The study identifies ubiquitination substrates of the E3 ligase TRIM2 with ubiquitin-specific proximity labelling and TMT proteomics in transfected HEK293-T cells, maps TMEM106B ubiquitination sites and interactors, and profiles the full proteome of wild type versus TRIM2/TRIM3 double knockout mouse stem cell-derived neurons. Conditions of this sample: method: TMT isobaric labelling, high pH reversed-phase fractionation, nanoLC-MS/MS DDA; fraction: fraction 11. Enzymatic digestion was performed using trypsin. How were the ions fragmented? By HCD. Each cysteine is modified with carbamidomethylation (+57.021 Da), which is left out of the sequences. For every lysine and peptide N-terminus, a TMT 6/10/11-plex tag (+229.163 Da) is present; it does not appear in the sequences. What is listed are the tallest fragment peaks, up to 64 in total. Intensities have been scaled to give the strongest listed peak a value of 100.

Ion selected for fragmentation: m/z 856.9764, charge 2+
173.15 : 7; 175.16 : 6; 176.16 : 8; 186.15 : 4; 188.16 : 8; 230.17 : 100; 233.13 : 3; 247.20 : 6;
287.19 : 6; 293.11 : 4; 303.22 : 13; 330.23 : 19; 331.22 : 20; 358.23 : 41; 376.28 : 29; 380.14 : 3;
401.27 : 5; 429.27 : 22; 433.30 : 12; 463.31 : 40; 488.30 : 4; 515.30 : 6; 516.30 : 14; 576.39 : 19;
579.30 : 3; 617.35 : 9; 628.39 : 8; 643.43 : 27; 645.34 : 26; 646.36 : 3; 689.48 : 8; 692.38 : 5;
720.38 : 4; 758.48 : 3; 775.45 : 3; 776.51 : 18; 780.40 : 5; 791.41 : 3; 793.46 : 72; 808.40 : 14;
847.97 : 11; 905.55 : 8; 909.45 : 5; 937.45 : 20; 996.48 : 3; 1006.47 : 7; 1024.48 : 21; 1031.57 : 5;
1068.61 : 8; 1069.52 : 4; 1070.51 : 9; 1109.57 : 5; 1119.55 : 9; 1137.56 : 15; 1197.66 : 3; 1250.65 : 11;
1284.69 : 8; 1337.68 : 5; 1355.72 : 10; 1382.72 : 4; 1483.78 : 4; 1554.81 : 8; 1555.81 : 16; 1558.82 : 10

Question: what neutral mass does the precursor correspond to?
It comes to 1711.938 Da, via (m/z − 1.00728) × 2.

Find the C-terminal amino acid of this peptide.
That is lysine (K).

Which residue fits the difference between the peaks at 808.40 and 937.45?
The difference is 129.05, which corresponds to glutamate (E), residue mass 129.04.

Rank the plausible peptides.
QASEYESLISK
Match confidence: 99%
Other possibilities: n/a

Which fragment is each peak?
230.17 intact tag
358.23 b1
463.31 y2
376.28 y1
645.34 b4
429.27 b2
1024.48 b7
937.45 b6
576.39 y3
330.23 a1
776.51 y5
1137.56 b8
808.40 b5
516.30 b3
847.97 prec-18^2
1250.65 b9
1355.72 y10
617.35 a4
1119.55 b8-18
1068.61 y7
1284.69 y9
905.55 y6
689.48 y4
1006.47 b7-18
780.40 a5
1109.57 a8
1337.68 b10
401.27 a2
909.45 a6
293.11 int. EY
488.30 a3
1197.66 y8
380.14 int. SEY
996.48 a7

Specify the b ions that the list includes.
b1, b2, b3, b4, b5, b6, b7, b8, b9 and b10.

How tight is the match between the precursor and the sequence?
From the calculated m/z, 856.9772, an error of -0.9 ppm follows.

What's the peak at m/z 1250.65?
m/z 1250.65 is labelled b9, which refers to the first 9 residues (QASEYESLI), charge 1+.

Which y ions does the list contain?
y1, y2, y3, y4, y5, y6, y7, y8, y9 and y10.